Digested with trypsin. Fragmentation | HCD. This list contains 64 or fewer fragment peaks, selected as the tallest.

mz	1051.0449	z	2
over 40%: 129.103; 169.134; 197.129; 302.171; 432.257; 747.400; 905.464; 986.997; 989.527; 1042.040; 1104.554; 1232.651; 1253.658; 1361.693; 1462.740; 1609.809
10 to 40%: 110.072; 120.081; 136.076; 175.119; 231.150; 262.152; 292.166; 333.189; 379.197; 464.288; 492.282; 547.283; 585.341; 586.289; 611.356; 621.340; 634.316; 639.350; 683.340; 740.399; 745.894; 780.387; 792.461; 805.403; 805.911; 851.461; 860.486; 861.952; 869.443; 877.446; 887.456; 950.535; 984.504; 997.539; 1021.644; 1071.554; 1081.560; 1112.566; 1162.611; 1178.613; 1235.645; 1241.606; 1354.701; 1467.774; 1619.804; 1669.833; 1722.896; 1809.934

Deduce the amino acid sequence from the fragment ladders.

Taking the precursor at m/z 1051.0449 with its charge of 2+, we get a neutral mass of 2100.075 Da.

For the y series, read from the C-terminus and start from water plus a proton (19.018):
y1 175.119: +156.101 = R
y2 262.152: +87.033 = S
y3 333.189: +71.037 = A
y4 432.257: +99.068 = V
y5 547.283: +115.026 = D
y6 634.316: +87.033 = S
y7 747.400: +113.084 = L/I
y8 860.486: +113.086 = L/I
y9 989.527: +129.041 = E
y10 1104.554: +115.027 = D
y11 1232.651: +128.097 = K
y12 1361.693: +129.042 = E
y13 1462.740: +101.047 = T
y14 1609.809: +147.069 = F
y15 1722.896: +113.087 = L/I
y16 1809.934: +87.038 = S
MH+ exceeds the last y ion by 291.15, corresponding to possibly K + Y (order not shown)

Start at 1.007 (a proton) and follow the b series from the N-terminus:
b2 292.166: +291.159 = possibly K + Y (order not shown)
b3 379.197: +87.031 = S
b4 492.282: +113.085 = L/I
b5 639.350: +147.068 = F
b6 740.399: +101.049 = T
b7 869.443: +129.044 = E
b8 997.539: +128.096 = K
b9 1112.566: +115.027 = D
b10 1241.606: +129.040 = E
b11 1354.701: +113.095 = L/I
b12 1467.774: +113.073 = L/I
b14 1669.833: +202.059 = possibly A + M, or D + S (order not shown)

What the steps support is [291.159]SLFTEKDELLSDVASR; they leave the rest open. Each L may be isoleucine.

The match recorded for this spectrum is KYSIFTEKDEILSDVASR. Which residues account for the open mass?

Gap 291.159 -> KY (291.158)
Total: 2100.074 Da calculated, 2100.075 Da from the precursor.

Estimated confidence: 99%
Marked peaks: 175.12 y1 +R | 262.15 y2 +S | 333.19 y3 +A | 432.26 y4 +V | 547.28 y5 +D | 634.32 y6 +S | 747.40 y7 +L | 860.49 y8 +I | 989.53 y9 +E | 1104.55 y10 +D | 1232.65 y11 +K | 1361.69 y12 +E | 1462.74 y13 +T | 1609.81 y14 +F | 805.40 y14++ | 1722.90 y15 +I | 861.95 y15++ | 1809.93 y16 +S | 905.46 y16++ | 987.00 y17++ +Y | 292.17 b2 +KY | 379.20 b3 +S | 492.28 b4 +I | 639.35 b5 +F | 740.40 b6 +T | 869.44 b7 +E | 997.54 b8 +K | 1112.57 b9 +D | 1241.61 b10 +E | 1354.70 b11 +I | 1467.77 b12 +L | 1669.83 b14 +SD | 621.34 b5-H2O | 464.29 a4 | 611.36 a5 | 1042.04 prec-H2O++ | 120.08 imm. F | 136.08 imm. Y | 805.91 y14++ 13C